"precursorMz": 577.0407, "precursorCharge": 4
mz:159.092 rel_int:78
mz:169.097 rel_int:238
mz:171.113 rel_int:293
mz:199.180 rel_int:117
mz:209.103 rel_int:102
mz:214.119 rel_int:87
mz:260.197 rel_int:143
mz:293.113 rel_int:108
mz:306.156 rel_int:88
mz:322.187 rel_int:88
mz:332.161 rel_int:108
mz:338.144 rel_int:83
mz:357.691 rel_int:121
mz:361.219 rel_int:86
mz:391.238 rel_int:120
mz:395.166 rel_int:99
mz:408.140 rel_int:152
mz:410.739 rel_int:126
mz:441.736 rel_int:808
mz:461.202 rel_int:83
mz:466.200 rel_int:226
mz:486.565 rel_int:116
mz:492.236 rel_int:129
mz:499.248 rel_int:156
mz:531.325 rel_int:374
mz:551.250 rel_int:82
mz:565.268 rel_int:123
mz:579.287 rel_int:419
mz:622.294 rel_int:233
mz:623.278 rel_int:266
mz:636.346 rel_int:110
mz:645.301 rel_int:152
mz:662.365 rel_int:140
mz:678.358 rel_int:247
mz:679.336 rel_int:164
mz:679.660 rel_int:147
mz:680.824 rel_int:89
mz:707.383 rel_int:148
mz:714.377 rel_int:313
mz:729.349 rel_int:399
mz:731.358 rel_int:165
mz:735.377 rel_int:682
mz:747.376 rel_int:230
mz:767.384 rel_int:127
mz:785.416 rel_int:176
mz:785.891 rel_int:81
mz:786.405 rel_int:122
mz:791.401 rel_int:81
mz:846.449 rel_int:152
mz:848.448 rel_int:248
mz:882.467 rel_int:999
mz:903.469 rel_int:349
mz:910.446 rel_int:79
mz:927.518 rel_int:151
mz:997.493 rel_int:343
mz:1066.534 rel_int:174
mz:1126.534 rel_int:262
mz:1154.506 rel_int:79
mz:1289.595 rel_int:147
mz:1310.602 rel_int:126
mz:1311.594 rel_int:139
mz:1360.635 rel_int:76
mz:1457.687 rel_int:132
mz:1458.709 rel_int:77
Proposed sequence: no peptide assigned
Observed mass: 2304.134 Da

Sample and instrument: The origin of the sample is Methylocystis hydrogenophila. Experimental condition: strain: SC2; material: cells. Protease for the digest: trypsin. Instrument = Q Exactive.